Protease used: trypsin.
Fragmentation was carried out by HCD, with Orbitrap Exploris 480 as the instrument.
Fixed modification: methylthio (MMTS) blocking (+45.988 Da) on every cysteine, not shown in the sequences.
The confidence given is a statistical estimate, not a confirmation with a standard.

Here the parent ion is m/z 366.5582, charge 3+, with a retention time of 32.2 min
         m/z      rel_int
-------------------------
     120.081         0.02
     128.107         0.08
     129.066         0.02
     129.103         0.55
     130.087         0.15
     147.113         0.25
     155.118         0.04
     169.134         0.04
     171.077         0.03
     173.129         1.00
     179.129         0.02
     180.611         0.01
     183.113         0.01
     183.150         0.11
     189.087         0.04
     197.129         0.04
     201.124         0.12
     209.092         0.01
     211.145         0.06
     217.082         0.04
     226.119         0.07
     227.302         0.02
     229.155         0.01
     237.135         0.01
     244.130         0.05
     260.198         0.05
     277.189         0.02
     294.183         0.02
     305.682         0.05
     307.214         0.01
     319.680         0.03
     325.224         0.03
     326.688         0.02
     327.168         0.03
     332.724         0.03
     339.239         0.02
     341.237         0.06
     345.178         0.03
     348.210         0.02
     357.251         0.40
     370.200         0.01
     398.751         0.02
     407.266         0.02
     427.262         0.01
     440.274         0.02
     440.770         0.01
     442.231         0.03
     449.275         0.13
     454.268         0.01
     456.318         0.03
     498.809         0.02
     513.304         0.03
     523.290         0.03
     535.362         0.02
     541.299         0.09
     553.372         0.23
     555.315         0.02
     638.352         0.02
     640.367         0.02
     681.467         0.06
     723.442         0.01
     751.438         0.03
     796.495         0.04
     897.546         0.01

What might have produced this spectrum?
TVTDKPVPIK, 99%

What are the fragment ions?
129.103 y1-H2O; 130.087 y1-NH3; 147.113 y1; 169.134 int. PV-CO; 173.129 a2; 179.129 y3++; 183.113 b2-H2O; 183.150 int. PI-CO; 189.087 int. TD-CO; 197.129 int. PV; 201.124 b2; 211.145 int. PI; 217.082 int. TD; 244.130 int. DK; 260.198 y2; 277.189 y5++; 294.183 int. PVP; 325.224 int. KPV; 327.168 int. TDK-H2O; 332.724 y6-NH3++; 339.239 y3-H2O; 341.237 y6++; 345.178 int. TDK; 357.251 y3; 398.751 y7++; 407.266 int. PVPI; 440.274 y8-H2O++; 442.231 int. TDKP; 449.275 y8++; 456.318 y4; 498.809 y9++; 553.372 y5; 681.467 y6; 796.495 y7; 897.546 y8

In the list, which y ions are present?
y1, y2, y3, y4, y5, y6, y7, y8 and y9.

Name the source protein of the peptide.
Acetyl-CoA carboxylase 1 (ACC1, Q38970), residues 1294 to 1303; it is shared, with other genes numbering 3.